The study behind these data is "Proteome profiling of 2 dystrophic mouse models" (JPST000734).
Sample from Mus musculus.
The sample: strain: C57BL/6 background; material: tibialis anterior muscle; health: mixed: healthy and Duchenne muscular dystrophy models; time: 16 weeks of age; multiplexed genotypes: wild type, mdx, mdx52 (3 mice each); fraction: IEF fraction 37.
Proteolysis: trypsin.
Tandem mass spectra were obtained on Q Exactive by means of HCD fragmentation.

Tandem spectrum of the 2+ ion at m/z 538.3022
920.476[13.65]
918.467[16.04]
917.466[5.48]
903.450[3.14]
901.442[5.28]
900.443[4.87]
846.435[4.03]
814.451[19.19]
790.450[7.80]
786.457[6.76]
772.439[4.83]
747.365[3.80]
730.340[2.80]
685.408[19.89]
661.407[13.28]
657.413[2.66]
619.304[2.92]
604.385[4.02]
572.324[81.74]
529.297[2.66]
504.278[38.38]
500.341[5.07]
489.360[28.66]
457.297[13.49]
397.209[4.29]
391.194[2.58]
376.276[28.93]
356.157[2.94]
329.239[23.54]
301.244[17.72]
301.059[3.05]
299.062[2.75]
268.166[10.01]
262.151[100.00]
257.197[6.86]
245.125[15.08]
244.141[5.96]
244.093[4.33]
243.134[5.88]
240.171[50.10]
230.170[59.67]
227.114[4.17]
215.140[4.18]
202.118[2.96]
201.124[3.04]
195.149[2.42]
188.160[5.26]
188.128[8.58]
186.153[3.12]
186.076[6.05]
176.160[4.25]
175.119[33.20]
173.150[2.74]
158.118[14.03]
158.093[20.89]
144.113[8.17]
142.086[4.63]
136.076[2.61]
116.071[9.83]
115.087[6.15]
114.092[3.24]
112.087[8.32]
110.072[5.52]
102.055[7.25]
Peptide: (+229.16)-VQDLESR (almost certain)
PTMs: a TMT 6/10/11-plex tag on the N-terminus; Formula: C42[13C]4H79N12[15N]O16; Intensity explained: 61%; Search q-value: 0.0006; Protein: PTB domain-containing engulfment adapter protein 1 (Gulp1, Q8K2A1); Residues whose order the peaks leave open: none
Annotated peaks: {"y2": 262.151, "b3": 572.324, "cleaved tag": 230.170, "y4": 504.278, "y1": 175.119, "b1": 329.239, "y1-NH3": 158.093, "b4": 685.408, "b5": 814.451, "a1": 301.244, "y2-NH3": 245.125, "b2": 457.297, "immonium R-NH3": 112.087, "immonium E": 102.055, "a5": 786.457, "y2-H2O": 244.141, "internal LE": 243.134, "internal QD": 244.093, "internal LE-CO": 215.140, "y6": 747.365, "y5": 619.304, "y6-NH3": 730.340, "parent-H2O++": 529.297, "a4": 657.413, "y3": 391.194}